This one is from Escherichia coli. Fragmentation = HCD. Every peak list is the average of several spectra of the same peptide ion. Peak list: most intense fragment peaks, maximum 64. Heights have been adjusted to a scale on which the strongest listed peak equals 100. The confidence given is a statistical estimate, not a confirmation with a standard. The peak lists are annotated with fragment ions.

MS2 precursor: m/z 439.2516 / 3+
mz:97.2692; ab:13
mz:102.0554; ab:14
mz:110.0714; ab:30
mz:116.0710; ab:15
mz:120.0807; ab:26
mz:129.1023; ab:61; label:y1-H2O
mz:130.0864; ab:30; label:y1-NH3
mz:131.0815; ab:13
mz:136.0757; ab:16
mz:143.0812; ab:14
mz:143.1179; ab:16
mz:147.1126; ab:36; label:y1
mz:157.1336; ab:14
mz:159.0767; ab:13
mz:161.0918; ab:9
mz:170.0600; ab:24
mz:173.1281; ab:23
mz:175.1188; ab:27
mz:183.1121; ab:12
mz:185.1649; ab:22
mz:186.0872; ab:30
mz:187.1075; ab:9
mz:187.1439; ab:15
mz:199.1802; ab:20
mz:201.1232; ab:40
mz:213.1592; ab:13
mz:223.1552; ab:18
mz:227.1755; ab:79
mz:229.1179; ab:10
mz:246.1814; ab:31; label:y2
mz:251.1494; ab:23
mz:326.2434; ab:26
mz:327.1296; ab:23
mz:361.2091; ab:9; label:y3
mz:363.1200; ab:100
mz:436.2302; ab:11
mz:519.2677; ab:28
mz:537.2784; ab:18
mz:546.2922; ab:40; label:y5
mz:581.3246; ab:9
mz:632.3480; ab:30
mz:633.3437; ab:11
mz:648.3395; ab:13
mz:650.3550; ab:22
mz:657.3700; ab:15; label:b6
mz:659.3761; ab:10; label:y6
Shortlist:
1) KMVINALNAN[+0.9840]VK	leaning
2) KMVINALN[+0.9840]ANVK	doubtful
Localization is not certain.
Source protein: Malate synthase A (aceB, P08997) | Residues: 101-112